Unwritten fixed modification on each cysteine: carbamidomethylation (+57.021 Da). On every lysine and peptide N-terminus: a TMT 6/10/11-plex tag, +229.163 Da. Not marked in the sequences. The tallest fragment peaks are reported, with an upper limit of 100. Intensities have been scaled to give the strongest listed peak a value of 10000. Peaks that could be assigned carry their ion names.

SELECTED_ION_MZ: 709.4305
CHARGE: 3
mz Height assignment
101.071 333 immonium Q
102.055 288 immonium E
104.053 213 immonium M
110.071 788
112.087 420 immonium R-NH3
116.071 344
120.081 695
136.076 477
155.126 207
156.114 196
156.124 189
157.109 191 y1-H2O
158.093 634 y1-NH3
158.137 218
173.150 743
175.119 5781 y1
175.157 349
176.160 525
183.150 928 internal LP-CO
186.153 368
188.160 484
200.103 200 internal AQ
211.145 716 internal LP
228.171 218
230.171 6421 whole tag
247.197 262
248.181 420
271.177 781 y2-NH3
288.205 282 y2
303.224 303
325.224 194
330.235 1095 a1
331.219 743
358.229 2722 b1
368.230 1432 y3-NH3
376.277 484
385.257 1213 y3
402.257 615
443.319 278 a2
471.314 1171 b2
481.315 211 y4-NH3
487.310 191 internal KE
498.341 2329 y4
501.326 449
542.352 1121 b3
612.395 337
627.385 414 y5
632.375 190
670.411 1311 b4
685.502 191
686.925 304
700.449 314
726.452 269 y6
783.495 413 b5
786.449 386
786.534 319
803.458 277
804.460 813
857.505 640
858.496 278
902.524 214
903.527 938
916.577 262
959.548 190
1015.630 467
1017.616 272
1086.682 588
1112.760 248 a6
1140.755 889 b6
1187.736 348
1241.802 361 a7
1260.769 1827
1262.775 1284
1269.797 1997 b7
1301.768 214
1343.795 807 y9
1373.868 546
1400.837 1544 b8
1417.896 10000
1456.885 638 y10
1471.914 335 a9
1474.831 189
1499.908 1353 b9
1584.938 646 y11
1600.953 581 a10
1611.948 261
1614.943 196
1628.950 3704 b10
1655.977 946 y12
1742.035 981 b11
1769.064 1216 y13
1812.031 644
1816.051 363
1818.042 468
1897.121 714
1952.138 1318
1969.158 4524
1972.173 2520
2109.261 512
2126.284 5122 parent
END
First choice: QLAQIKEMVELPLR (99%)
Monoisotopic mass: 2125.2699 Da
Mass error: -0.1 ppm
Share of listed intensity explained: 56%
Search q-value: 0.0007
Taxon: Homo sapiens
Order not shown by the fragments: none

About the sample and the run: Sample organism: Homo sapiens. Sample details: strain: iPSC line with NKX2-1 GFP and SFTPC tdTomato reporters; material: iPSC-derived alveolar epithelial type 2 cells; genotype: doxycycline-inducible KRAS G12D in AAVS1; extract: whole proteome; tmt mix: doxycycline vs vehicle. Digestion: trypsin. Acquisition instrument: Q Exactive HF-X. These are deconvoluted peaks, so an ion of higher charge, the precursor included, can appear at its 1+ m/z.